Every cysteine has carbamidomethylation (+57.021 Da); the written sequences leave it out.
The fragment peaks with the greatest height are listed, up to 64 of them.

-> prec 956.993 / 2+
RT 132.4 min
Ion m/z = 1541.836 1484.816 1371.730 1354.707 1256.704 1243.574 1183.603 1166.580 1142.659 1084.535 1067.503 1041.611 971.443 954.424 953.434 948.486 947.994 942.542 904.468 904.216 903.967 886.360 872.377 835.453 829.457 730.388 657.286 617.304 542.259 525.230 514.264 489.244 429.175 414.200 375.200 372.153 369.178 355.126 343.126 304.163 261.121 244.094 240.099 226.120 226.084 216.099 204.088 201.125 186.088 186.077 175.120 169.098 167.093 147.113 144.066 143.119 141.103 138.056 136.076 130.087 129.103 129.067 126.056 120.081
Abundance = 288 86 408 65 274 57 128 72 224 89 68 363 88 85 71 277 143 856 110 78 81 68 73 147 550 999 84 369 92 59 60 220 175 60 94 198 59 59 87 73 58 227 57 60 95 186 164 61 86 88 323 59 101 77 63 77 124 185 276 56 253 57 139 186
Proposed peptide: NEQGLDNTVLVLQNAER (very high)
Molecular formula: C79H133N25O30
Calculated monoisotopic mass: 1911.9650 Da
Observed mass: 1911.971 Da
Interpreted peaks: y1 (175.120), int. QG (186.088), int. TV (201.125), a2 (216.099), b2-H2O (226.084), b2 (244.094), y2 (304.163), b3-NH3 (355.126), b3 (372.153), y3 (375.200), int. QGLD (414.200), b4 (429.175), y4 (489.244), a5 (514.264), b5-NH3 (525.230), b5 (542.259), y5 (617.304), b6 (657.286), y6 (730.388), y7 (829.457), y15^2+ (835.453), b8 (872.377), y8 (942.542), parent-H2O^2+ (947.994), parent-NH3^2+ (948.486), b9-H2O (953.434), b9-NH3 (954.424), b9 (971.443), y9 (1041.611), b10-NH3 (1067.503), b10 (1084.535), y10 (1142.659), b11-NH3 (1166.580), b11 (1183.603), y11 (1256.704), y12-NH3 (1354.707), y12 (1371.730), y13 (1484.816), y14 (1541.836)

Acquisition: The sample under study is from Bombyx mori. Conditions of this sample: extract: HILIC glycopeptide enrichment, trypsin in-solution digest. The protein sample was treated with trypsin for digestion. Mass spectrometer Q Exactive HF, fragmentation HCD.